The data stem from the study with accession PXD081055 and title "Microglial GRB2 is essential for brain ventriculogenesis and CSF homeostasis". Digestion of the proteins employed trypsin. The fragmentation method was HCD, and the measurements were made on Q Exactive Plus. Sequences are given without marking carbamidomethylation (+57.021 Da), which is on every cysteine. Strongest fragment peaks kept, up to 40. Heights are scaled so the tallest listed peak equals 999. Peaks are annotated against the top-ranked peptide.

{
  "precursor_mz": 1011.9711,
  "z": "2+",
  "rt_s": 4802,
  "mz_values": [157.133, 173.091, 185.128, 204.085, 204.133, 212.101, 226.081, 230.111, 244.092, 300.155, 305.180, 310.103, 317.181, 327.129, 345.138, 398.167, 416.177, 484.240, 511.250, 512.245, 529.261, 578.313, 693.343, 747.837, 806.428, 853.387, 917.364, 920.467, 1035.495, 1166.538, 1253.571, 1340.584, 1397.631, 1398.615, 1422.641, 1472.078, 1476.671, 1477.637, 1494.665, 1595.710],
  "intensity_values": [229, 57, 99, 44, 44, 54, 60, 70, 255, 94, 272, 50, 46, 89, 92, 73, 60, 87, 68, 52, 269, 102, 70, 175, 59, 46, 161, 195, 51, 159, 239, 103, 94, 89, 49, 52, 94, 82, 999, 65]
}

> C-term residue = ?
K, lysine.

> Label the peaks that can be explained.
157.133  a2
185.128  b2
204.133  y2
212.101  int QT-H2O
230.111  int QT
244.092  int DQ
300.155  b3
305.180  y3
327.129  int DQT-H2O
345.138  int DQT
511.250  b5-H2O
529.261  b5
578.313  y6
693.343  y7
747.837  y15++
806.428  y8
853.387  y17-H2O++
920.467  y9
1035.495  y10
1166.538  y11
1253.571  y12
1340.584  y13
1397.631  y14
1476.671  y15-H2O
1477.637  y15-NH3
1494.665  y15
1595.710  y16

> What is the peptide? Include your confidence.
ALDQTPGSSMDNLDSSVTGK (confidence 99%)

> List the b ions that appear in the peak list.
b2, b3 and b5.

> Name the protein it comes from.
Roundabout homolog 2 (Robo2, Q7TPD3), residues 1239 to 1258.